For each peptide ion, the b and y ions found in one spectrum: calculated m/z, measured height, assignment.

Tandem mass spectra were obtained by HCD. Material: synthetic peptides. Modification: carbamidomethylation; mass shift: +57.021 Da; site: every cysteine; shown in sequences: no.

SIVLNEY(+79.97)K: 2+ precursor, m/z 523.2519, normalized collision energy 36
147.113 <14> y1, 201.123 <100> b2,
300.192 <19> b3, 390.142 <91> y2,
519.185 <28> y3, 633.228 <73> y4,
746.312 <65> y5, 845.380 <57> y6

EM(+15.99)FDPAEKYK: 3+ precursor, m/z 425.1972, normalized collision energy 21
277.085 <3> b2, 310.176 <1> y2,
368.205 <100> y6^2+, 425.719 <22> y7^2+,
438.271 <2> y3, 499.253 <58> y8^2+,
539.181 <5> b4, 567.314 <7> y4,
572.771 <3> y9^2+, 636.233 <1> b5,
638.351 <4> y5, 735.404 <10> y6

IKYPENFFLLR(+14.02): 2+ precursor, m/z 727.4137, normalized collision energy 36
189.135 <12> y1, 242.186 <21> b2,
302.219 <2> y2, 405.250 <27> b3,
415.303 <3> y3, 525.293 <17> y8^2+,
562.371 <8> y4, 606.824 <3> y9^2+,
670.872 <2> y10^2+, 709.440 <8> y5,
823.482 <19> y6, 952.525 <15> y7,
1049.578 <100> y8, 1212.641 <36> y9

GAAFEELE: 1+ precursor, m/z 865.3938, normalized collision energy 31
129.066 <15> b2, 148.060 <40> y1,
200.103 <100> b3, 261.145 <45> y2,
347.171 <50> b4, 390.187 <16> y3,
476.214 <44> b5, 519.230 <28> y4,
605.257 <63> b6, 718.341 <18> b7